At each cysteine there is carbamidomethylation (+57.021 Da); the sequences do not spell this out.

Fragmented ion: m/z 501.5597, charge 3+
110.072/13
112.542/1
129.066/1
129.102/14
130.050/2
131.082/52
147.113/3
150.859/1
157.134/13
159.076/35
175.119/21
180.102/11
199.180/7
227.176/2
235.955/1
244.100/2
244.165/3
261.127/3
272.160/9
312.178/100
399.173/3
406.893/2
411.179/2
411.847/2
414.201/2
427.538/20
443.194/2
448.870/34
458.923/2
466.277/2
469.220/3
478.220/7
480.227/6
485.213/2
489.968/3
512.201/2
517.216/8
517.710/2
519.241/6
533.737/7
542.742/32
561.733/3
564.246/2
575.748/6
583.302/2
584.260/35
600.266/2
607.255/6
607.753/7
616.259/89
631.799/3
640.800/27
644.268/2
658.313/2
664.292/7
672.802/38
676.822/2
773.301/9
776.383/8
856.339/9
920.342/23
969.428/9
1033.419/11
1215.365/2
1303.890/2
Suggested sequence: SAIM(+15.99)EENERDHR 0.99
Formula: C58H95N21O24S | Explained intensity: 71% | Measured neutral mass: 1501.657 Da
Matched peaks: 110.072 H immonium; 131.082 a2; 159.076 b2; 175.119 y1; 244.165 a3; 261.127 int IM(+15.99); 272.160 b3; 312.178 y2; 448.870 y10(3+); 478.220 y7(2+); 480.227 precursor-CH4SO(3+); 533.737 y8-H2O(2+); 542.742 y8(2+); 583.302 y4; 584.260 y9-CH4SO(2+); 607.255 y9-H2O(2+); 607.753 y9-H2O(2+)+i; 616.259 y9(2+); 640.800 y10-CH4SO(2+); 664.292 y10-NH3(2+); 672.802 y10(2+)

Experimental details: The sample originates from Homo sapiens. Proteins were proteolysed with trypsin. Fragmentation type: HCD.